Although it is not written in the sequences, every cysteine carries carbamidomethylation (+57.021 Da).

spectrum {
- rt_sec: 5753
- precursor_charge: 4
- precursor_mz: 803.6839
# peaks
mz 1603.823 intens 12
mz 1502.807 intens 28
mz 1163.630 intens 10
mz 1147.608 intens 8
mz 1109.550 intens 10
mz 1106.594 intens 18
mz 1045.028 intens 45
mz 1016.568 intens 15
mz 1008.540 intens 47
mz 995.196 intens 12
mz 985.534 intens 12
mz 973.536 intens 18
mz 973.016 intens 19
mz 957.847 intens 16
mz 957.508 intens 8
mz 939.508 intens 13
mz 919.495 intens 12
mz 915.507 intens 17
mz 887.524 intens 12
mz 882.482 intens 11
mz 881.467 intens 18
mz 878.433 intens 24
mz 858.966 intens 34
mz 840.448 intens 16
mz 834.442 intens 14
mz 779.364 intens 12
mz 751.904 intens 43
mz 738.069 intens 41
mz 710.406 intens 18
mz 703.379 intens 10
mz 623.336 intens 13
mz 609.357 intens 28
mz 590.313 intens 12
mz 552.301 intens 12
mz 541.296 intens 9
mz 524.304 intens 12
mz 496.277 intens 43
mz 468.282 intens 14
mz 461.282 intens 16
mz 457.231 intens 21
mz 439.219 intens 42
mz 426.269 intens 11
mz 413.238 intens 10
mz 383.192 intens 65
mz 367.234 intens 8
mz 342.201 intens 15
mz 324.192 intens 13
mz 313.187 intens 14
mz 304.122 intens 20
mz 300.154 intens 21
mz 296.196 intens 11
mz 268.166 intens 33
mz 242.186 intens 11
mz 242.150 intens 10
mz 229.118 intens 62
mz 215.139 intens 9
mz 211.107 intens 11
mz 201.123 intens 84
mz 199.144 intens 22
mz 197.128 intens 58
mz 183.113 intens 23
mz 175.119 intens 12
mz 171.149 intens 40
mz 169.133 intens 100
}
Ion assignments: y1 +R at 175.119 | y5 at 590.313 | y6 +L at 703.379 | y7 +H at 840.448 | y8 +V at 939.508 | y10 +HA at 1147.608 | y19++ at 1045.028 | y25+++ at 881.467 | y27+++ +DI at 957.508 | y28+++ +L at 995.196 | b2 +EV at 229.118 | b3 +L at 342.201 | b4 +D at 457.231 | b9 at 882.482 | b2-H2O at 211.107 | b3-H2O at 324.192 | b4-H2O at 439.219 | b5-H2O at 552.301 | b6-H2O at 623.336 | a2 at 201.123 | internal AGL at 242.150 | internal DIA at 300.154 | internal IAAG at 313.187 | internal LDIA at 413.238 | y27+++ M+1 at 957.847
Suggested sequence: EVLDIAAGLIKPGVTTEEIDHAVHLACIAR, 0.90
Modifications: only the fixed ones
Calculated monoisotopic mass: 3210.7071 Da
Explained intensity: 35%
Protein: Methionine aminopeptidase 1 (METAP1, A6QLA4)
Taxon: Bos taurus
Neutral mass: 3210.706 Da

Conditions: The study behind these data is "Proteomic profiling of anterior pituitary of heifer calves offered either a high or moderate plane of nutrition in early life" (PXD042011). The biological material was derived from Bos taurus. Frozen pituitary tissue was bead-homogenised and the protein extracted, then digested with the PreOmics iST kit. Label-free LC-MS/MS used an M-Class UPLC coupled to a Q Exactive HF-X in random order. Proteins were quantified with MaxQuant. Sample details: material: anterior pituitary; time: 21 weeks of age. Enzymatic digestion was performed using trypsin. Ion dissociation was performed by HCD.